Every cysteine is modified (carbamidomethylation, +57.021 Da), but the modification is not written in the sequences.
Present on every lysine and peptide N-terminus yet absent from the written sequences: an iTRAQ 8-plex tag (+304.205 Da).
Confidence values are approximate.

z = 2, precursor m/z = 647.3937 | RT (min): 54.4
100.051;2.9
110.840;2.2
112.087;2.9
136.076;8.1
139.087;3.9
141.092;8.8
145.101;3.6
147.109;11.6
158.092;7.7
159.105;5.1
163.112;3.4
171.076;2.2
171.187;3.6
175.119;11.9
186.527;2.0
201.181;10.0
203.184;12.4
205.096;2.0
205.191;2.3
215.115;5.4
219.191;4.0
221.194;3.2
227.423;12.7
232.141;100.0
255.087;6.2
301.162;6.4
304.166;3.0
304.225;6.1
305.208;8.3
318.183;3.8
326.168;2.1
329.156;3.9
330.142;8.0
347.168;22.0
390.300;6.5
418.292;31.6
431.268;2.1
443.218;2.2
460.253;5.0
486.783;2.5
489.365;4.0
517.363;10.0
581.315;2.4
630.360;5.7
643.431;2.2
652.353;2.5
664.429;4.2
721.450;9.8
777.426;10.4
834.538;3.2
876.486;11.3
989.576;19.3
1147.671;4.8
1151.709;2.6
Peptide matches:
1) LVFGILN[Deamidated]GR - 99%
Modifications: deamidation on N7
Theoretical neutral mass: 1292.7759 Da
Precursor error: -2.4 ppm
Explained intensity: 62%
Cleavages seen: 8 of 8
Peak labels: {"112.09": "R-NH3 immonium", "158.09": "y1-NH3", "175.12": "y1", "205.10": "internal-FG", "215.12": "y2-NH3", "232.14": "y2", "304.17": "internal-VFG", "318.18": "internal-FGI", "329.16": "y3-H2O", "330.14": "y3-NH3", "347.17": "y3", "390.30": "a1", "418.29": "b1", "431.27": "internal-FGIL", "443.22": "y4-NH3", "460.25": "y4", "489.37": "a2", "517.36": "b2", "630.36": "y6", "664.43": "b3", "721.45": "b4", "777.43": "y7", "834.54": "b5", "876.49": "y8"}

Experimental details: This sample is of Capra hircus origin. The sample: strain: Anhui white goat; material: ovary; itraq mix: prepubertal and pubertal ovaries. Peptides were generated by digestion with trypsin. The mass spectrometer used for acquisition was Q Exactive HF.